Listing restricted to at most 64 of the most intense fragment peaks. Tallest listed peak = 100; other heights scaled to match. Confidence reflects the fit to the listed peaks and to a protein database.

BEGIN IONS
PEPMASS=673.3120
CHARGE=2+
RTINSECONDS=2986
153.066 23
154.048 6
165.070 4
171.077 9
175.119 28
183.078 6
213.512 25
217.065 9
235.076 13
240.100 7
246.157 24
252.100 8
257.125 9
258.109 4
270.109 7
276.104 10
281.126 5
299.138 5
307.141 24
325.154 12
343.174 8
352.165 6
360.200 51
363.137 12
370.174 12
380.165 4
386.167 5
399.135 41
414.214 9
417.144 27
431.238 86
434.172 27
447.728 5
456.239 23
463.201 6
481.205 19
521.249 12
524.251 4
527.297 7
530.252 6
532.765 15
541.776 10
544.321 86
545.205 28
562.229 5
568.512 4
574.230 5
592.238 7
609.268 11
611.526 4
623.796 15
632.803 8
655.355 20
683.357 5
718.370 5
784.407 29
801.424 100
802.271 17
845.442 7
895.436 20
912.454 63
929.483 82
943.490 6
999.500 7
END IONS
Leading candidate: [Gln->pyro-Glu]-QASM[Oxidation]QQELANAR
Assignment confidence: almost certain
Modified residues: cyclisation to pyroglutamate on the N-terminus and oxidation on M4
Formula: C53H88N18O21S
Mass error: +0.2 ppm
Labelled peaks:
175.119 y(1)
183.078 b(2)
217.065 int. SM[Oxidation]-H2O
235.076 int. SM[Oxidation]
240.100 int. QE-H2O
246.157 y(2)
252.100 b(3)-H2O
257.125 int. QQ
258.109 int. QE
270.109 b(3)
276.104 int. M[Oxidation]Q
343.174 y(3)-NH3
360.200 y(3)
363.137 int. SM[Oxidation]Q
386.167 int. QQE
399.135 b(4)-H2O
414.214 y(4)-NH3
417.144 b(4)
431.238 y(4)
434.172 int. ASM[Oxidation]Q
456.239 y(8)-H2O++
481.205 b(5)-CH4SO
527.297 y(5)-NH3
530.252 y(9)-NH3++
544.321 y(5)
545.205 b(5)
609.268 b(6)-CH4SO
655.355 y(6)-H2O
801.424 y(7)
912.454 y(8)-NH3
929.483 y(8)

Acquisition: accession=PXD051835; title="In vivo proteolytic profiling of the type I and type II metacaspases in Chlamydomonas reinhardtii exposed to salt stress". The sample was obtained from Chlamydomonas reinhardtii. Enzyme used for proteolysis: trypsin. Spectra from Q Exactive HF.